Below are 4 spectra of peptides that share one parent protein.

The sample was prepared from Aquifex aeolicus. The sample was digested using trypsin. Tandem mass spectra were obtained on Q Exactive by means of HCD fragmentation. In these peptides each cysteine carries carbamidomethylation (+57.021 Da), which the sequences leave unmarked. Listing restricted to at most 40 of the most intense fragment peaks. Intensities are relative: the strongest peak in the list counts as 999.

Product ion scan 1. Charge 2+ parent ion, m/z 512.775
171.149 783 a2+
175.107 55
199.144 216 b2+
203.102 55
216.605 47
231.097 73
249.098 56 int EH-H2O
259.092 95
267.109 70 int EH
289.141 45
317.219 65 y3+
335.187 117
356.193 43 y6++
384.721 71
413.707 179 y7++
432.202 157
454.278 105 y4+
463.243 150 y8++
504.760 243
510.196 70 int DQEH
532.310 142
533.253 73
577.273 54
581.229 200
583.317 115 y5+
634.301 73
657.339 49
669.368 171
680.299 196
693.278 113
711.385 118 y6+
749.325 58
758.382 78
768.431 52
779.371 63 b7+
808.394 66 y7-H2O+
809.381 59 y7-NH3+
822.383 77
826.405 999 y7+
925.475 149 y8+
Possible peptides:
1) VVDQEHAVK, 99%

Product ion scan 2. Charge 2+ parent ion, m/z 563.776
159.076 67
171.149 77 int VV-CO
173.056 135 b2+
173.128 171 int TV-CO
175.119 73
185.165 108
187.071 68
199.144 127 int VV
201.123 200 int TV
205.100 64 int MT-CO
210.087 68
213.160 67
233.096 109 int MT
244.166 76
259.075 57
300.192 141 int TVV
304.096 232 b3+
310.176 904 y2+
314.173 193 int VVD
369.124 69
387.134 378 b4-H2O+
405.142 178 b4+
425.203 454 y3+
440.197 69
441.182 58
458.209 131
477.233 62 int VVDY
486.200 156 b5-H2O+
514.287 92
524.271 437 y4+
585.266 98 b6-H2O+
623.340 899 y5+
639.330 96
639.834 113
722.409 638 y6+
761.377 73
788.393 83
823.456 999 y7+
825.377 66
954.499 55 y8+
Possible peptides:
1) DGMTVVVDYK, 99%

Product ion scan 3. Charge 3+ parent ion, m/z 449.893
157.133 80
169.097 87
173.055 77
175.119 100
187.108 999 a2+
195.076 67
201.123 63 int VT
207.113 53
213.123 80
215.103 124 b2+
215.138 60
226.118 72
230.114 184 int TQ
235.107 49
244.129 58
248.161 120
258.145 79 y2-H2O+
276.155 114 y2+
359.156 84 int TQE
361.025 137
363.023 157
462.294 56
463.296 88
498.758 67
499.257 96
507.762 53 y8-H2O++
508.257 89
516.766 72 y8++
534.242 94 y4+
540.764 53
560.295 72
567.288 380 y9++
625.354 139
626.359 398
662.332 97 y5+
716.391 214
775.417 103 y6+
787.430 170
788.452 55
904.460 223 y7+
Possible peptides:
1) DVTQELKEEEK, 99%

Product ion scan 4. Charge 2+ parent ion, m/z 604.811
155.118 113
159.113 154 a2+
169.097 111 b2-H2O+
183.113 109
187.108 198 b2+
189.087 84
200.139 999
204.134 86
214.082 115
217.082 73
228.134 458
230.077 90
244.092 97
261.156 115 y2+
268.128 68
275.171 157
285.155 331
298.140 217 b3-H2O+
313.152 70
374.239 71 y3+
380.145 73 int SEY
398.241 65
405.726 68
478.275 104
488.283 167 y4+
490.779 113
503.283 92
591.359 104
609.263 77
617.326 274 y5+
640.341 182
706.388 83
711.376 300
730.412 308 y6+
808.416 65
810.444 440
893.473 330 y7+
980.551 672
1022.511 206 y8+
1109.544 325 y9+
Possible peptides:
1) VSEYLENLNK, 99%
Likely co-fragmented peptide: NIGIVAHIDAGK/2 at m/z 604.34, with 204.134 [y2+]; 228.134 [b2+]; 275.171 [y3+]; 285.155 [b3+]; 398.241 [b4+]; 503.283 [y5+]; 640.341 [y6+]; 711.376 [y7+]; 810.444 [y8+]; 980.551 [y10+]

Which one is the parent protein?
Chaperone protein ClpB (clpB, O67588).

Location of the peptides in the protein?
VSEYLENLNK (65-74), DVTQELKEEEK (282-292), VVDQEHAVK (691-699), DGMTVVVDYK (968-977).

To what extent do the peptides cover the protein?
Coverage = 40/1006 residues = 4%.